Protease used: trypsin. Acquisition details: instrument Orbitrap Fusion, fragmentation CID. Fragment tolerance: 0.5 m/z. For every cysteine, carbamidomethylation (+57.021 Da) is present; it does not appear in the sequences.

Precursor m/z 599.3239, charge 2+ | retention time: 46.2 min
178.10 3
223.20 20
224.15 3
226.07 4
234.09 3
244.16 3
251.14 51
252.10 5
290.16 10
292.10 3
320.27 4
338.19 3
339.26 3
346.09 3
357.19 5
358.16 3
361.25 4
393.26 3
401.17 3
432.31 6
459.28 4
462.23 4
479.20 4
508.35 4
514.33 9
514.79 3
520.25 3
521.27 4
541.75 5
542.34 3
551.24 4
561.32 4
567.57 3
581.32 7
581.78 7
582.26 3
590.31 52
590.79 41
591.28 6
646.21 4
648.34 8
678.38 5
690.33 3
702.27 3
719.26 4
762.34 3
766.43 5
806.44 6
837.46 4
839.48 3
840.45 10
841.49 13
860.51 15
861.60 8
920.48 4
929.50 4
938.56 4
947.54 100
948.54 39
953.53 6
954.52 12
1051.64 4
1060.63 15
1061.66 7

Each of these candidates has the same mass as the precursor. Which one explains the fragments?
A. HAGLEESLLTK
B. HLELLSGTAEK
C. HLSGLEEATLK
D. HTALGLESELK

C.

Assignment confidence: firm
Annotation: 223.20 a2, 251.14 b2, 320.27 b3-H2O, 338.19 b3, 361.25 y3, 432.31 y4, 508.35 b5, 561.32 y5, 590.31 prec-H2O++, 690.33 y6, 766.43 b7, 837.46 b8, 860.51 y8, 861.60 y8 M+1, 920.48 b9-H2O, 929.50 y9-H2O, 938.56 b9, 947.54 y9, 948.54 y9 M+1, 1051.64 b10, 1060.63 y10, 1061.66 y10 M+1